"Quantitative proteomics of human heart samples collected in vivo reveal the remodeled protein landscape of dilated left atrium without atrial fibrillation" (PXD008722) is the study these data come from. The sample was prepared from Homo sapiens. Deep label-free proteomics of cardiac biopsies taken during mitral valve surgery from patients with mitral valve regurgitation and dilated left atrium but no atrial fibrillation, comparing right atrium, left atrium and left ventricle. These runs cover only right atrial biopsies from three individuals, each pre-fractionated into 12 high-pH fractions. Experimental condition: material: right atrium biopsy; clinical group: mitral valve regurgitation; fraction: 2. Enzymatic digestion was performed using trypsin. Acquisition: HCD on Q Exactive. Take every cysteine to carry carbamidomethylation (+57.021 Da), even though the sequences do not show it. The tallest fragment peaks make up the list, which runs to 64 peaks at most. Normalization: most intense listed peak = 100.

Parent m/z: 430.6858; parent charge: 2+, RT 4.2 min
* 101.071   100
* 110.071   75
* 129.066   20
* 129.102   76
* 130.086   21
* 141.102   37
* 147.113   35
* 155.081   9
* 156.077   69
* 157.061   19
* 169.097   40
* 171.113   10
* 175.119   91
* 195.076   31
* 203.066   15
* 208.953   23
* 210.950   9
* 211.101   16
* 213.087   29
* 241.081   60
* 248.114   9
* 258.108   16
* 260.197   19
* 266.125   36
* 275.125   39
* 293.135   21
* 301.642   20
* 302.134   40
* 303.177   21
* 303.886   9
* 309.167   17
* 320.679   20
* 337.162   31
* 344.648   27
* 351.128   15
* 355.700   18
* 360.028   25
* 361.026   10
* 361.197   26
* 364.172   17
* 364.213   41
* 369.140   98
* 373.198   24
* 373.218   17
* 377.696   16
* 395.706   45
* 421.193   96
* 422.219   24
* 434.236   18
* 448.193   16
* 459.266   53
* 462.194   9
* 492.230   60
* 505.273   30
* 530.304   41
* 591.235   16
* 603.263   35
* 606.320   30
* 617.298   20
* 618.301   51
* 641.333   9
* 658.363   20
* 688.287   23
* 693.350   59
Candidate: (pyro)-QEQAGAHH
Match confidence: 99%
Next best: none close
PTMs: cyclisation to pyroglutamate on the N-terminus; Calculated mass: 859.3573 Da; Error: -0.3 ppm; Share of listed intensity explained: 40%; Protein match: Cytochrome c oxidase assembly factor 4 homolog, mitochondrial (COA4, Q9NYJ1); Protein positions: 80-87; Organism: Homo sapiens; Residues whose order the peaks leave open: Q1-E2
Assignments:
* 101.071   100 <immonium Q>
* 110.071   75 <immonium H>
* 129.066   20 <?>
* 129.102   76 <?>
* 130.086   21 <?>
* 141.102   37 <?>
* 147.113   35 <?>
* 155.081   9 <?>
* 156.077   69 <y1>
* 157.061   19 <?>
* 169.097   40 <?>
* 171.113   10 <?>
* 175.119   91 <?>
* 195.076   31 <?>
* 203.066   15 <?>
* 208.953   23 <?>
* 210.950   9 <?>
* 211.101   16 <y4 2+>
* 213.087   29 <a2>
* 241.081   60 <b2>
* 248.114   9 <?>
* 258.108   16 <?>
* 260.197   19 <?>
* 266.125   36 <int(GAH)>
* 275.125   39 <y2-H2O>
* 293.135   21 <y2>
* 301.642   20 <?>
* 302.134   40 <y6-NH3 2+>
* 303.177   21 <?>
* 303.886   9 <?>
* 309.167   17 <?>
* 320.679   20 <?>
* 337.162   31 <int(AGAH)>
* 344.648   27 <?>
* 351.128   15 <b3-H2O>
* 355.700   18 <?>
* 360.028   25 <?>
* 361.026   10 <?>
* 361.197   26 <?>
* 364.172   17 <y3>
* 364.213   41 <?>
* 369.140   98 <b3>
* 373.198   24 <?>
* 373.218   17 <?>
* 377.696   16 <?>
* 395.706   45 <?>
* 421.193   96 <y4>
* 422.219   24 <?>
* 434.236   18 <?>
* 448.193   16 <?>
* 459.266   53 <?>
* 462.194   9 <?>
* 492.230   60 <y5>
* 505.273   30 <?>
* 530.304   41 <?>
* 591.235   16 <?>
* 603.263   35 <y6-NH3>
* 606.320   30 <?>
* 617.298   20 <?>
* 618.301   51 <?>
* 641.333   9 <?>
* 658.363   20 <?>
* 688.287   23 <?>
* 693.350   59 <?>